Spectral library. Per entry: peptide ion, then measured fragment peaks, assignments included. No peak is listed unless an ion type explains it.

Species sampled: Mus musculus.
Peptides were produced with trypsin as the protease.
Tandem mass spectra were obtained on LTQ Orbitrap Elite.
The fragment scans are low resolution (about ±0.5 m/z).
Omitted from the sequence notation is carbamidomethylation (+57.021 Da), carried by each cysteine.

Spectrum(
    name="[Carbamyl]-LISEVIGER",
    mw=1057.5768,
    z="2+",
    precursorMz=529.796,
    peaks={157.21: (18, "b1"), 175.14: (16, "y1"), 270.36: (40, "b2"), 304.26: (8, "y2"), 340.26: (7, "b3-NH3"), 361.24: (100, "y3"), 468.43: (20, "b4-H2O"), 474.29: (30, "y4"), 486.47: (29, "b4"), 487.64: (10, "b4 13C"), 520.84: (13, "p-H2O++"), 573.50: (32, "y5"), 585.51: (33, "b5"), 698.59: (56, "b6"), 789.63: (37, "y7"), 884.56: (13, "b8"), 902.61: (8, "y8")}
)
Match confidence: 0.90

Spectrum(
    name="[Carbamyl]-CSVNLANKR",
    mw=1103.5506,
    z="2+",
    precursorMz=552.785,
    peaks={175.20: (19, "y1"), 176.14: (19, "a1"), 204.06: (14, "b1"), 273.16: (26, "b2-H2O"), 303.25: (45, "y2"), 372.10: (20, "b3-H2O"), 407.86: (11, "y7++"), 451.37: (19, "y8++"), 488.31: (36, "y4"), 489.30: (15, "y4 13C"), 544.23: (100, "p-H2O++"), 589.40: (8, "a5"), 601.49: (24, "y5"), 617.32: (25, "b5"), 618.50: (8, "b5 13C"), 671.54: (8, "b6-NH3"), 688.50: (24, "b6"), 715.54: (44, "y6"), 716.50: (26, "y6 13C"), 797.62: (13, "y7-NH3"), 814.71: (12, "y7"), 901.79: (27, "y8"), 912.72: (7, "b8-H2O")}
)
Match confidence: 0.90

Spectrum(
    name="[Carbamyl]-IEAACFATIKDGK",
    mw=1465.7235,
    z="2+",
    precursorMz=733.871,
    peaks={286.22: (69, "b2"), 319.31: (52, "y3"), 357.23: (100, "b3"), 428.22: (75, "b4"), 447.37: (63, "y4"), 591.47: (77, "y11++"), 661.46: (88, "y6"), 662.58: (33, "y6 13C"), 879.53: (90, "y8"), 880.60: (31, "y8 13C"), 907.45: (32, "b8"), 1002.53: (36, "b9-H2O"), 1039.65: (78, "y9"), 1110.71: (48, "y10"), 1263.81: (39, "b11"), 1264.66: (37, "b11 13C")}
)
Match confidence: 0.90